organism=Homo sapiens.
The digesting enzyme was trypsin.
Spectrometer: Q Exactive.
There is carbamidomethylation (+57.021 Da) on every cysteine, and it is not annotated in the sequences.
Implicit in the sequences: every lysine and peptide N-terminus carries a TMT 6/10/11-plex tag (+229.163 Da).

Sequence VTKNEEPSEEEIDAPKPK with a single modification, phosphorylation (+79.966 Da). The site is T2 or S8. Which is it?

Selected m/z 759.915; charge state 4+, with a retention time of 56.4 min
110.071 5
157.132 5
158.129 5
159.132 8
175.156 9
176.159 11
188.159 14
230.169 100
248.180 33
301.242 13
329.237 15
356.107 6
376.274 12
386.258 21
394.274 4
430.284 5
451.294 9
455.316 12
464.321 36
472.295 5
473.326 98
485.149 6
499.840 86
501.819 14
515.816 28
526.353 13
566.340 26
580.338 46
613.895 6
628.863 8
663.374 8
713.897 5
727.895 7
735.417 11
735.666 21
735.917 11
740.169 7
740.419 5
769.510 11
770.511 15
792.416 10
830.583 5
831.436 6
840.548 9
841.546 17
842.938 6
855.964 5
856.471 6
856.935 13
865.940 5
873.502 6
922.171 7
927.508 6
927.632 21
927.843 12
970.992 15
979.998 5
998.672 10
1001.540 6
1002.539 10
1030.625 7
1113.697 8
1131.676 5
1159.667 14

Supporting ion data: b5++ at 515.816, b6++ at 580.338 and b6 at 1159.667. Fit: S8, not T2. The position is S8, as in VTKNEEPS(ph)EEEIDAPKPK.

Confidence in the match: secure
Peak assignments:
  376.274 y1
  473.326 y2
  830.583 y3
  927.632 y4
  464.321 y4++
  998.672 y5
  499.840 y5++
  1113.697 y6
  613.895 y7++
  329.237 b1
  430.284 b2
  394.274 b3++
  451.294 b4++
  1030.625 b5
  515.816 b5++
  1159.667 b6
  580.338 b6++
  628.863 b7++
  455.316 y2-H2O
  770.511 b3-NH3
  663.374 b8-H3PO4++
  727.895 b9-H3PO4++
  792.416 b10-H3PO4++
  856.935 b11-H3PO4++
  970.992 b13-H3PO4++
  301.242 a1
  1131.676 a6
  735.417 prec-H3PO4++++
  526.353 internal APK
  230.169 intact tag
  735.666 prec-H3PO4++++ 13C
  735.917 prec-H3PO4++++ 13C2